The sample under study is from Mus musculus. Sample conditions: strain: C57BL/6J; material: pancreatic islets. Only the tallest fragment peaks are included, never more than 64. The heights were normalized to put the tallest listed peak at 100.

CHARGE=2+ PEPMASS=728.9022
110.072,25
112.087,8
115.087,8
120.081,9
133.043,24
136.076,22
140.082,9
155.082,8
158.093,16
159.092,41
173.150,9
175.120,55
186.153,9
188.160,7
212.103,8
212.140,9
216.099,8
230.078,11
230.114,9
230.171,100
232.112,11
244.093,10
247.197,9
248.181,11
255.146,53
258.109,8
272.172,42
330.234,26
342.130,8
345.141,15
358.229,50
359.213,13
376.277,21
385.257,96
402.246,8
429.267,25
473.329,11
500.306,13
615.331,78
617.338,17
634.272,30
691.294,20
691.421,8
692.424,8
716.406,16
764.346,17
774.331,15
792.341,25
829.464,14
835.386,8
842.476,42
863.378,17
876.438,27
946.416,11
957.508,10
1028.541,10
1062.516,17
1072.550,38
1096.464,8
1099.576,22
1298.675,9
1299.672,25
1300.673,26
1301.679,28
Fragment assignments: tag ion 230.171 | y3 385.257 | b4 615.331 | y1 175.120 | y2-NH3 255.146 | b1 358.229 | y2 272.172 | y7 842.476 | b8 1072.550 | a1 330.234 | b2 429.267 | y10 1099.576 | y1-NH3 158.093 | int(TQD) 345.141 | b6 829.464 | b3 500.306 | int(QD) 244.093 | y9 1028.541 | int(TQ) 230.114 | int(AAN[Deamidated]) 258.109 | Imm-R-NH3 112.087 | int(TQ-H2O) 212.103 | int(QD-CO) 216.099
Top candidate: [TMT6plex]-QAAN[Deamidated]LTQDLPR
Conf.: 99%
PTMs: a TMT 6/10/11-plex tag on the N-terminus and deamidation on N4; Elemental formula: C59[13C]4H106N17[15N]O21; Organism: Mus musculus